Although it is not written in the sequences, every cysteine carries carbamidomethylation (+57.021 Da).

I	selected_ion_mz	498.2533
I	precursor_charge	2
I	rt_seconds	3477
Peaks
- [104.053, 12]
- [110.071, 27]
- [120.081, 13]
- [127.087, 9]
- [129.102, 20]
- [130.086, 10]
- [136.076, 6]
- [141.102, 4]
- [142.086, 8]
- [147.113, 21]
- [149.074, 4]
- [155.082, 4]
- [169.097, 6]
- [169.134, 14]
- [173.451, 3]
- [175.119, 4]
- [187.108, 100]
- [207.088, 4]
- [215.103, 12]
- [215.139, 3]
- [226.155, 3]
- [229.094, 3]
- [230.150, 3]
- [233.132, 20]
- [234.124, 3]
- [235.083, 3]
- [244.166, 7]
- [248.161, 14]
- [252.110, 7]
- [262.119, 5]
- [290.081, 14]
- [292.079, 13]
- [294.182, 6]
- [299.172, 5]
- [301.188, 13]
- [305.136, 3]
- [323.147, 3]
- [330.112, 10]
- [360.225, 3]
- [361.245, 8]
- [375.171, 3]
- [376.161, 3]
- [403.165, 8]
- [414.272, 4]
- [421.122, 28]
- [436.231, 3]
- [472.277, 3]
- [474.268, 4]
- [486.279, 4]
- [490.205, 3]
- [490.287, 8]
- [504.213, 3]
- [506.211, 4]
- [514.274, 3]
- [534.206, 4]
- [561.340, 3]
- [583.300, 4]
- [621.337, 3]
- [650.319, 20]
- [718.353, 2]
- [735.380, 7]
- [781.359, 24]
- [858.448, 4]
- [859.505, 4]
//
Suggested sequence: M[+15.9949]INFNNVK
Chance of being right: 99%
Other contenders: none
Modifications: oxidation on M1
Mass error: +1.5 ppm
Backbone bonds with an ion: 5 of 7
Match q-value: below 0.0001
Taxon: Fusobacterium nucleatum
Order not fixed by the main ion series: M1-I2, N6-V7
Identified fragments: 147.113 (y1), 360.225 (y3), 474.268 (y4), 621.337 (y5), 735.380 (y6), 375.171 (b3), 129.102 (y1-H2O), 130.086 (y1-NH3), 718.353 (y6-NH3), 233.132 (a2), 104.053 (imm(M)), 120.081 (imm(F))
Another precursor seems to contribute: HNALFIGPK (2+), giving 244.166 (y2), 252.110 (b2), 301.188 (y3), 323.147 (b3), 414.272 (y4), 436.231 (b4), 561.340 (y5), 583.300 (b5), 859.505 (y8)

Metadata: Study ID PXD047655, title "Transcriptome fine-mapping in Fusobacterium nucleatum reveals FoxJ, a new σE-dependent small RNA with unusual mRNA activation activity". The sample was prepared from Fusobacterium nucleatum subsp. nucleatum ATCC 23726. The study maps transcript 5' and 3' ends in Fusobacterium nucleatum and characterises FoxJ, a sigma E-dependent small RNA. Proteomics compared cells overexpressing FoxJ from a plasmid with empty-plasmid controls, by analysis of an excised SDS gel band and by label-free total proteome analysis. Proteins were subjected to digestion with trypsin. Fragmentation by HCD; spectra measured on Orbitrap Fusion.